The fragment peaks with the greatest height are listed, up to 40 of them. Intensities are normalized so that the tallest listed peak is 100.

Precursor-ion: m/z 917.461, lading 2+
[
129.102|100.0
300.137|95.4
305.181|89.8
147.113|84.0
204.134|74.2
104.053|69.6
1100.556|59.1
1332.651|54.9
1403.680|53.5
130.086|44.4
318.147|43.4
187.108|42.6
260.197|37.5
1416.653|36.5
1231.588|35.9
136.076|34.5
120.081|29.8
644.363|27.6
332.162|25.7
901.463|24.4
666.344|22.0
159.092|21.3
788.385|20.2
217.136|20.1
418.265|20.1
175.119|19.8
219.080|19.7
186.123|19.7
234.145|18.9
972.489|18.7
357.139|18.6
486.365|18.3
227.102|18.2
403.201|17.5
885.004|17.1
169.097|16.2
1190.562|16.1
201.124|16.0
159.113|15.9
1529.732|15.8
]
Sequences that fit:
#1 VSMLATMGYITPEITGK + a sodium ion in place of a proton (+21.982 Da) (site open) - uncertain
#2 VSMLATMGYITPELTGK, carrying a sodium ion in place of a proton (+21.982 Da) at an undetermined site - uncertain
The sequence fits with Ile and with Leu.
Measured neutral mass: 1832.907 Da
Annotated peaks, assuming the first:
[
129.102|100.0 "y1-H2O"
300.137|95.4 "b3-H2O"
305.181|89.8 "y3"
147.113|84.0 "y1"
204.134|74.2 "y2"
104.053|69.6 "immonium M"
1100.556|59.1 "y10"
1332.651|54.9 "y12"
1403.680|53.5 "y13"
130.086|44.4 "y1-NH3"
318.147|43.4 "b3"
187.108|42.6 "b2"
260.197|37.5 "?"
1416.653|36.5 "b13"
1231.588|35.9 "y11"
136.076|34.5 "immonium Y"
120.081|29.8 "?"
644.363|27.6 "?"
332.162|25.7 "internal SML"
901.463|24.4 "?"
666.344|22.0 "y6"
159.092|21.3 "?"
788.385|20.2 "?"
217.136|20.1 "?"
418.265|20.1 "y4"
175.119|19.8 "?"
219.080|19.7 "internal SM"
186.123|19.7 "y2-H2O"
234.145|18.9 "?"
972.489|18.7 "?"
357.139|18.6 "?"
486.365|18.3 "?"
227.102|18.2 "?"
403.201|17.5 "internal SMLA"
885.004|17.1 "?"
169.097|16.2 "b2-H2O"
1190.562|16.1 "?"
201.124|16.0 "?"
159.113|15.9 "a2"
1529.732|15.8 "b14"
]

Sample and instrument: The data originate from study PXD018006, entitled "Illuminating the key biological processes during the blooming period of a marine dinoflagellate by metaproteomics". The sample originates from Prorocentrum donghaiense. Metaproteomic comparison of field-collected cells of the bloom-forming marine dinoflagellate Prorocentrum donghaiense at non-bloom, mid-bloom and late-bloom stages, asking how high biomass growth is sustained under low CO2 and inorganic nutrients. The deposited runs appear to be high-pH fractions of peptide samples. Digestion was done with trypsin. Mass spectrometer: Q Exactive HF. Fragmentation method: HCD.